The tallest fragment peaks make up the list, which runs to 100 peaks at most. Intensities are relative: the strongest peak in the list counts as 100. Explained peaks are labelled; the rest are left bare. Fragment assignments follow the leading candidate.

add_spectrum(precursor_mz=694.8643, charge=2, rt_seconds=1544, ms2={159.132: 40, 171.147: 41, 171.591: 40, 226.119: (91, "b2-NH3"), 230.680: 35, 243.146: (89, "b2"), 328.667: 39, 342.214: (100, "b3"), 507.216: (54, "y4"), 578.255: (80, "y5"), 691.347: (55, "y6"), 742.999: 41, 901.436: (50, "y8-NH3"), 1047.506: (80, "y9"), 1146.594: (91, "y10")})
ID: NKVEQVIAECQK, 90%
Modifications: none; Mass error: +0.8 ppm; Matched intensity: 75%

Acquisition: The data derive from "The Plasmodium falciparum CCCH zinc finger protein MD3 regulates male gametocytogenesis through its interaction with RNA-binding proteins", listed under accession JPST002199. BioID proximity labelling in gametocytes, streptavidin enrichment of biotinylated proteins, then LC-MS/MS proteomics. Sample conditions: organism: Plasmodium falciparum. The peptides result from digestion with trypsin. Fragment ions were generated by HCD.